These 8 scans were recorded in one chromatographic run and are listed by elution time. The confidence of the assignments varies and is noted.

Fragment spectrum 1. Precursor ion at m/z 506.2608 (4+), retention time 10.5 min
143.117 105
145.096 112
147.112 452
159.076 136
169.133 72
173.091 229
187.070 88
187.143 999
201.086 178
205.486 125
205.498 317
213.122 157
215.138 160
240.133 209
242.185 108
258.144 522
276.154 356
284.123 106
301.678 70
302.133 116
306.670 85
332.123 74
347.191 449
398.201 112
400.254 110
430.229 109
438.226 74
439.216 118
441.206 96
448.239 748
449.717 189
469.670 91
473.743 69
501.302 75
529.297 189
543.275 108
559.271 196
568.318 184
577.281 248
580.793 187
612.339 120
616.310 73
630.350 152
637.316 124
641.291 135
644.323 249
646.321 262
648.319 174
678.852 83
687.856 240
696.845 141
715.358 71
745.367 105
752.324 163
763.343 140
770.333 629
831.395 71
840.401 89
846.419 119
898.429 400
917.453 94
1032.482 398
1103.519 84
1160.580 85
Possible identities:
* TLKWETTTKAVDAETAEK, probability 75%
Fragment annotation: 145.10: int(TA-CO), 147.11: y1, 159.08: int(DA-CO), 173.09: int(TA), 187.07: int(DA), 187.14: a2, 201.09: int(AE), 215.14: b2, 242.19: int(LK), 258.14: y2-H2O, 276.15: y2, 284.12: int(AET-H2O), 302.13: int(AET), 347.19: y3, 400.25: int(TKAV), 430.23: y4-H2O, 448.24: y4, 559.27: y5-H2O, 577.28: y5, 630.35: b11^2, 648.32: y6, 763.34: y7, 831.40: y15-H2O^2, 840.40: y15^2

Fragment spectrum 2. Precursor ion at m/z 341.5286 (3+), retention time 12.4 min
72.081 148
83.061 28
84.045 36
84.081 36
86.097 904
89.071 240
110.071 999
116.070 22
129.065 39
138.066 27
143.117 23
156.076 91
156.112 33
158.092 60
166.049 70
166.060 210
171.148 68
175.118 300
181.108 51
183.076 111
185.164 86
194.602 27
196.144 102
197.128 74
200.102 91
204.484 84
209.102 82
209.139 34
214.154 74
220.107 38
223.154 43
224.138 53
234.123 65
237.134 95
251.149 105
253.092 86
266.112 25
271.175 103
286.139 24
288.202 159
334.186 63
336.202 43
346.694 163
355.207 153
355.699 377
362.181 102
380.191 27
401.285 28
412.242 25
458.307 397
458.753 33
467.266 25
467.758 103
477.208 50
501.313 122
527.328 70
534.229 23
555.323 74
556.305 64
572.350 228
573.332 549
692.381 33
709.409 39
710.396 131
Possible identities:
* AQIHN(+0.98)GILR, probability 99%
Fragment annotation: 84.05: immonium Q-NH3, 86.10: immonium L/I, 110.07: immonium H, 158.09: y1-NH3, 175.12: y1, 183.08: b2-NH3, 200.10: b2, 223.15: int(IH-CO), 251.15: int(IH), 253.09: int(HN(+0.98)), 271.18: y2-NH3, 286.14: int(N(+0.98)GI), 288.20: y2, 355.70: y6^2, 401.29: y3, 412.24: y7^2, 458.31: y4, 467.76: y8-NH3^2, 556.31: y5-NH3, 573.33: y5, 710.40: y6

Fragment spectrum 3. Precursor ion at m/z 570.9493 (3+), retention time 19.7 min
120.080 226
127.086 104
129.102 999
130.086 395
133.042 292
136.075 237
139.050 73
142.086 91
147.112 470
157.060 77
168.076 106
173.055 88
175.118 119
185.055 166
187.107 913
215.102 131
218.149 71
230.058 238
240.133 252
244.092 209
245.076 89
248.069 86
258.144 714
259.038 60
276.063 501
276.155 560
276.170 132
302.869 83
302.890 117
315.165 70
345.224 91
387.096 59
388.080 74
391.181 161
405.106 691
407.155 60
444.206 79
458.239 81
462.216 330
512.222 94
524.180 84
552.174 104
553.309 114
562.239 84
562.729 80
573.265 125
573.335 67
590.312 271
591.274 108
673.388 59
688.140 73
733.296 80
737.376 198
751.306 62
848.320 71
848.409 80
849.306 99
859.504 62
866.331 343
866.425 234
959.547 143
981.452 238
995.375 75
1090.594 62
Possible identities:
* DVDGAYMTK(+57.02)VDLQAK, probability 40%
Fragment annotation: 129.10: y1-H2O, 130.09: y1-NH3, 136.08: immonium Y, 147.11: y1, 187.11: a2, 215.10: b2, 218.15: y2, 244.09: int(DGA), 407.16: int(DGAY), 673.39: y6, 959.55: y8, 1090.59: y9

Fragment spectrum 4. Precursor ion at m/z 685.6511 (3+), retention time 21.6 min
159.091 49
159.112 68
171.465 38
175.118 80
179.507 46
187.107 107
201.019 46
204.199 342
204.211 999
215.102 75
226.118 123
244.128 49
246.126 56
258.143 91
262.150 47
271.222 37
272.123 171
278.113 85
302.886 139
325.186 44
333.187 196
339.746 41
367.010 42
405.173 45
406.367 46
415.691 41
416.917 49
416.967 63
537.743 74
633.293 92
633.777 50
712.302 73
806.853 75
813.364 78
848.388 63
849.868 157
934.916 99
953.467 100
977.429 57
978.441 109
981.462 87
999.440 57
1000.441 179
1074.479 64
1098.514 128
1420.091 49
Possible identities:
* VSGISMDVAVPENTGQDSAR + a sodium ion in place of a proton (+21.982 Da) (site open), probability 90%
Fragment annotation: 159.11: a2, 175.12: y1, 187.11: b2, 226.12: b3-H2O, 244.13: b3, 258.14: int(SGI), 333.19: y3, 415.69: y8-H2O^2, 537.74: y10^2, 633.29: y6, 848.39: y8, 849.87: y16^2, 934.92: y18^2, 953.47: a10, 977.43: y9, 978.44: y19^2, 981.46: b10, 1074.48: y10

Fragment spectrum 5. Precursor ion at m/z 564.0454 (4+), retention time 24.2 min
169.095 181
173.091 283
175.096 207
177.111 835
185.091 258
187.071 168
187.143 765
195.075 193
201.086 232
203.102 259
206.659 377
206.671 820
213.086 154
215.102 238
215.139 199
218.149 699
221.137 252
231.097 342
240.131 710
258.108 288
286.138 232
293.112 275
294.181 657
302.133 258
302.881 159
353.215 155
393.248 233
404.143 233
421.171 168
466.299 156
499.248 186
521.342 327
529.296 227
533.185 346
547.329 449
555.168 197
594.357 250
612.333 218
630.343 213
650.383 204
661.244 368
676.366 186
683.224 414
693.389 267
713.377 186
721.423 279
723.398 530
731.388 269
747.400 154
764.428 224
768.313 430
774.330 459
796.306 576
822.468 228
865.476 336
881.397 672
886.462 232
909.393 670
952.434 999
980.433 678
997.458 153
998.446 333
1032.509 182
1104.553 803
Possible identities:
* TLKGETTTEAVDAATAEK(+43.01)VFK, probability 85%
Fragment annotation: 187.14: a2, 215.14: b2, 258.11: int(DAA), 286.14: int(AVD), 294.18: y2, 302.13: int(TEA), 393.25: y3, 529.30: b5, 612.33: b6-H2O, 630.34: b6, 676.37: y5-NH3, 693.39: y5, 713.38: b7-H2O, 731.39: b7, 747.40: y6-NH3, 764.43: y6, 865.48: y7, 1032.51: b10, 1104.55: y10-H2O

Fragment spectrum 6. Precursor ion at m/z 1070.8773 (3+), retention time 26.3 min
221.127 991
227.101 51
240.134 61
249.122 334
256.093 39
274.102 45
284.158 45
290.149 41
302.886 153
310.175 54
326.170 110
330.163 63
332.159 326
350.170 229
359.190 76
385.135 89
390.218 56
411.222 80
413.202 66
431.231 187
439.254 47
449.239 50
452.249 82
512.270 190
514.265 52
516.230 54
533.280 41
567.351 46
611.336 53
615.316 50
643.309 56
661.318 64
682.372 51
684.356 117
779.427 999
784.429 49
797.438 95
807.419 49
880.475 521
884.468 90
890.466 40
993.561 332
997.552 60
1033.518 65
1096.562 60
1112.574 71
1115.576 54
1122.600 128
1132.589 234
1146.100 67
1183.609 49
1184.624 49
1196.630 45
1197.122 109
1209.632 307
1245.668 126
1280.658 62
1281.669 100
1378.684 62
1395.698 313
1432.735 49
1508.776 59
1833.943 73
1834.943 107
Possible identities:
* LDPKIAVAAQNC(+57.02)YKVTNGAFTGEISP(+15.99)GMIK with an M+1 precursor, probability 20%
* LDPKIAVAAQNC(+57.02)YKVTN(+0.98)GAFTGEISPGM(+15.99)IK, probability 15%
* LDPKIAVAAQNC(+57.02)YKVTNGAFTGEISPGM(+15.99)IK with an M+1 precursor, probability 10%
Fragment annotation under the best match: 326.17: b3, 431.23: y4-NH3, 567.35: b5, 890.47: y8, 1281.67: b12, 1378.68: y26^2

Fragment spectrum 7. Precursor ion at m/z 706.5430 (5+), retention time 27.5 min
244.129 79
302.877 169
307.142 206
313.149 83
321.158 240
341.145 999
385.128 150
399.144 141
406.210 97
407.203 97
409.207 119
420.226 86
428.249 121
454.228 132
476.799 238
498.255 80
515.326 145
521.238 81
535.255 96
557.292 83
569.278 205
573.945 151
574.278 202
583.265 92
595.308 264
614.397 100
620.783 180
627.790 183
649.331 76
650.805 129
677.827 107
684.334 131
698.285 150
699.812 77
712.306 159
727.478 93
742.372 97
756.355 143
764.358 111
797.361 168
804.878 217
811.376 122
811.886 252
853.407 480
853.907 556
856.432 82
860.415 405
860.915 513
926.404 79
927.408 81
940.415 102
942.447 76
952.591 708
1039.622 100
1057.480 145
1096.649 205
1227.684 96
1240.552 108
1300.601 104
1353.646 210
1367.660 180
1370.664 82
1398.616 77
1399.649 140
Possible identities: no confident match

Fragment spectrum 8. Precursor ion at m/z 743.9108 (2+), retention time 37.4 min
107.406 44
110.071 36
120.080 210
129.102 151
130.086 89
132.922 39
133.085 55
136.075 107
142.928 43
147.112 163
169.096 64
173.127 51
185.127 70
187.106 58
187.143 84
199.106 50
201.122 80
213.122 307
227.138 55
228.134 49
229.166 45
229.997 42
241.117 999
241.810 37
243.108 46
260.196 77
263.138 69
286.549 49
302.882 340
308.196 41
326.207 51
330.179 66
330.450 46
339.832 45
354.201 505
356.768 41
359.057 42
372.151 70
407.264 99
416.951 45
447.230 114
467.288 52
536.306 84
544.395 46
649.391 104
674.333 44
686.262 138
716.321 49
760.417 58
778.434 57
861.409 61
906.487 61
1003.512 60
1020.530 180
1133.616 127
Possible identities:
* (+26.02)-VDLLNQEIEFLK, probability 90%
Fragment annotation: 120.08: immonium F, 129.10: y1-H2O, 130.09: y1-NH3, 147.11: y1, 213.12: a2, 228.13: int(LN), 241.12: b2, 243.11: int(NQ), 260.20: y2, 326.21: a3, 354.20: b3, 372.15: int(NQE), 407.26: y3, 467.29: b4, 536.31: y4, 649.39: y5, 760.42: y6-H2O, 778.43: y6, 906.49: y7, 1003.51: y8-NH3, 1020.53: y8, 1133.62: y9

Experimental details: The sample was prepared from Mus musculus. The sample: treatment: anti-DBT antibody pull-down. Proteolysis was carried out with trypsin. Acquisition: HCD on Q Exactive.